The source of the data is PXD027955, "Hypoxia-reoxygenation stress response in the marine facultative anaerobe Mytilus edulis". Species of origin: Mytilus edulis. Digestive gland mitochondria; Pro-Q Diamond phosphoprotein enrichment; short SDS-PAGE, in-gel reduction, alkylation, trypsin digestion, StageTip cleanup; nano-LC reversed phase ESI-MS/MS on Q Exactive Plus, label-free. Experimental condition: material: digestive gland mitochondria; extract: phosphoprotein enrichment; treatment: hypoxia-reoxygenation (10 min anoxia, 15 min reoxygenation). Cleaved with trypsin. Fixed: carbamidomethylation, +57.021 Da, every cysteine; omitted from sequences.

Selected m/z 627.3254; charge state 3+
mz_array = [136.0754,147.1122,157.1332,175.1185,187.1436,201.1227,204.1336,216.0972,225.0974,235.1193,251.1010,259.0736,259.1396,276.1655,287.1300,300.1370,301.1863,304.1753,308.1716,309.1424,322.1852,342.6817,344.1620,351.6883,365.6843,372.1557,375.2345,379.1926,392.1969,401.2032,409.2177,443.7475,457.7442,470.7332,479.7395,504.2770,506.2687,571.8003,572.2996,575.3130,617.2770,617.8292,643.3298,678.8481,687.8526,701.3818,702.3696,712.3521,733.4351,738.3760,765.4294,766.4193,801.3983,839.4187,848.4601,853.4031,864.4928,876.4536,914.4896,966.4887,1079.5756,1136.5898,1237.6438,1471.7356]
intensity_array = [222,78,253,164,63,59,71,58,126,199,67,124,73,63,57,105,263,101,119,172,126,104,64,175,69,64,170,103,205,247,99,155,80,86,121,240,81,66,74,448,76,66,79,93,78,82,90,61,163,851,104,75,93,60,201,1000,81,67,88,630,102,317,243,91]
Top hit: AIHSPHTGIIDYAEVTR
P(correct): 0.99
Calculated monoisotopic mass: 1878.9588 Da
Error: -2.4 ppm
Bond coverage: 14 of 16
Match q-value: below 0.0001
Species: Mytilus edulis
Residues whose order the peaks leave open: A1-H3
Assigned peaks: 136.08 [imm. Y] | 157.13 [a2] | 175.12 [y1] | 201.12 [internal VT] | 225.10 [internal HS] | 235.12 [internal PH] | 259.14 [y2-NH3] | 276.17 [y2] | 304.18 [b3-H2O] | 322.19 [b3] | 375.23 [y3] | 392.20 [b8-H2O^2] | 401.20 [b8^2] | 409.22 [b4] | 457.74 [b9^2] | 504.28 [y4] | 506.27 [b5] | 571.80 [b11^2] | 572.30 [b11^2 M+1] | 575.31 [y5] | 643.33 [b6] | 678.85 [y12-H2O^2] | 687.85 [y12^2] | 738.38 [y6] | 801.40 [b8] | 839.42 [y15-H2O^2] | 853.40 [y7] | 914.49 [b9] | 966.49 [y8] | 1079.58 [y9] | 1136.59 [y10] | 1237.64 [y11]